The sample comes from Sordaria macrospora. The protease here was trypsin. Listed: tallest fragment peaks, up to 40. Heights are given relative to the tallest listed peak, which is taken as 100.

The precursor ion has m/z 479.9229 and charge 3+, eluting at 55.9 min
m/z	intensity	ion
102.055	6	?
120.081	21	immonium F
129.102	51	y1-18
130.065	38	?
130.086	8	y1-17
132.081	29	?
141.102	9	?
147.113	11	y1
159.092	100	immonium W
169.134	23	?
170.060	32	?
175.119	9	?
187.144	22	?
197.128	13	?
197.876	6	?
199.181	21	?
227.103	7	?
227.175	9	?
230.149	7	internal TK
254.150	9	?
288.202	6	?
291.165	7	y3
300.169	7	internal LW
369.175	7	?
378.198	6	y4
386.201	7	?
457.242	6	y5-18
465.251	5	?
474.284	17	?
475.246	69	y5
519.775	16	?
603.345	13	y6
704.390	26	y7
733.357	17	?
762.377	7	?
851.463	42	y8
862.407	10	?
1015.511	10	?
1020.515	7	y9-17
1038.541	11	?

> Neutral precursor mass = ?
The expression (m/z − 1.00728) × 3 evaluates to 1436.747 Da.

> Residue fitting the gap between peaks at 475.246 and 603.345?
Between the peaks lies a gap of 128.099, matching lysine (K), for which the residue mass is 128.095.

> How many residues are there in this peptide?
Number of residues: 12.

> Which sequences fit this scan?
WTLWFTKPSSGK 0.98